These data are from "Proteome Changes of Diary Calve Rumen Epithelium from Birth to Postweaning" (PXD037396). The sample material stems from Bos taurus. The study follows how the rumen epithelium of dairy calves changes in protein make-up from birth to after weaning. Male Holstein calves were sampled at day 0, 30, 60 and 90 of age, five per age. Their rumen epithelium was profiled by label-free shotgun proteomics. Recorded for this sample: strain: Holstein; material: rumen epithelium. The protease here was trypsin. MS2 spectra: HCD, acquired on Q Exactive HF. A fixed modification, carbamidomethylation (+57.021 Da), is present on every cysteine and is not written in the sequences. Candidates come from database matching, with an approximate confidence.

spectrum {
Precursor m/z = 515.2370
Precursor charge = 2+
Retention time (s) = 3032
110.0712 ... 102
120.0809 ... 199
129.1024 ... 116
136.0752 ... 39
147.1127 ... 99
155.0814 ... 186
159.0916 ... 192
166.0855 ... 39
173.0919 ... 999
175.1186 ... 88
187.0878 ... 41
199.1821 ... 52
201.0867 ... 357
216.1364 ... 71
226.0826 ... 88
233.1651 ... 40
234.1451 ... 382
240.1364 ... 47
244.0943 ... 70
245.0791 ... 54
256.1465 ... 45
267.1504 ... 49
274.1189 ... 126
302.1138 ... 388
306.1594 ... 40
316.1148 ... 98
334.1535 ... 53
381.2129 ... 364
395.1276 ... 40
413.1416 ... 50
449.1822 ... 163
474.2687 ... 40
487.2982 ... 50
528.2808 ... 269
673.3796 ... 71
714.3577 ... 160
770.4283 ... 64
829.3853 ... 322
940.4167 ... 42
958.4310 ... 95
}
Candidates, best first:
1. AEDWFFSK 99%
Chemical formula: C50H64N10O14
Theoretical neutral mass: 1028.4603 Da
Precursor error: -0.9 ppm
Matched intensity: 79%
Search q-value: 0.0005
Order taken from the database: none
Assigned peaks: y_1 +K at 147.11 | y_2 +S at 234.15 | y_3 +F at 381.21 | y_4 +F at 528.28 | y_5 +W at 714.36 | y_6 +D at 829.39 | y_7 +E at 958.43 | b_2 +AE at 201.09 | b_3 +D at 316.11 | y_1-H2O at 129.10 | y_2-H2O at 216.14 | y_7-H2O at 940.42 | a_2 at 173.09 | int. ED at 245.08 | int. DW-CO at 274.12 | int. DW at 302.11 | int. WF-CO at 306.16 | int. WF at 334.15 | int. DWF at 449.18 | Imm-F at 120.08 | Imm-W at 159.09